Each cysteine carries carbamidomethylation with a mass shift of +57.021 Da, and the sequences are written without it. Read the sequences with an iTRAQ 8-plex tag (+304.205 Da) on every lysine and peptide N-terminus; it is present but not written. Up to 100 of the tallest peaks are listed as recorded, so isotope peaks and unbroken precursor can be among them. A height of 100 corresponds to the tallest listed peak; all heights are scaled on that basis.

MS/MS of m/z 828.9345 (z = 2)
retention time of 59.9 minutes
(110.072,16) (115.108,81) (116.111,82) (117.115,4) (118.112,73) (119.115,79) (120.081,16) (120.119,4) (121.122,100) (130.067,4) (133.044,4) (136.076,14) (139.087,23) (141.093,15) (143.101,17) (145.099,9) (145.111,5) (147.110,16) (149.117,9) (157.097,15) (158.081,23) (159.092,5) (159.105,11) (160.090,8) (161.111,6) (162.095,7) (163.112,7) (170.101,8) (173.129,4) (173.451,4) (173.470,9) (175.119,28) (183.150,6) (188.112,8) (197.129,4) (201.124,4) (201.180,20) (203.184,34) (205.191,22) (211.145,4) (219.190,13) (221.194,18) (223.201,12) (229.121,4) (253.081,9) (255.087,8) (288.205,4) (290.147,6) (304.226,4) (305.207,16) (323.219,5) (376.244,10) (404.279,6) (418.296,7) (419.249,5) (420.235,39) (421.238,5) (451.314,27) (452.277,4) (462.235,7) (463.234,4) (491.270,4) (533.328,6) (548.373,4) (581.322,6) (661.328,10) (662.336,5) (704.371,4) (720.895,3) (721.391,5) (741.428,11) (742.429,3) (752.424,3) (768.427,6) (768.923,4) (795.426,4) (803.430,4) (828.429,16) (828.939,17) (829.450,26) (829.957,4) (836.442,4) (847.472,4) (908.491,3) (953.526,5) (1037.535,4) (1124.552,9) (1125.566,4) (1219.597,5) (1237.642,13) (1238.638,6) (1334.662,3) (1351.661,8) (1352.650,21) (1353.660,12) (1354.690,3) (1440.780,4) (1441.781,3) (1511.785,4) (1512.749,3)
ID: DISSFVIESAER [99%]
Mods: only the fixed ones | Monoisotopic mass: 1655.8673 Da | Precursor error: -7.8 ppm | Bond coverage: 7 of 11 | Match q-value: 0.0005 | Observed mass: 1655.854 Da | Peptide ends: one end was not made by the enzyme | Residues the ladder does not order: S4-F5, I7-E8, S9-E11
Matched peaks: 121.122 -> reporter ion, 116.111 -> reporter ion, 115.108 -> reporter ion, 119.115 -> reporter ion, 118.112 -> reporter ion, 420.235 -> b1, 175.119 -> y1, 828.939 -> parent++, 1237.642 -> y11, 1124.552 -> y10, 462.235 -> y4, 533.328 -> b2, 1238.638 -> y11 13C, 421.238 -> b1 13C, 953.526 -> b6, 120.119 -> reporter ion, 704.371 -> y6, 803.430 -> y7, 1037.535 -> y9, 836.442 -> b5-H2O, 117.115 -> reporter ion

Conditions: Species of origin: Sus scrofa domesticus. Muscle lysed in SDS/urea buffer with PMSF, reduced with TCEP, alkylated with iodoacetamide, trypsin digested, iTRAQ 8-plex labelled, pooled and fractionated; nano-LC-MS/MS on an Orbitrap instrument. The proteins had been digested by trypsin. Instrument = Orbitrap Fusion; fragmentation = HCD.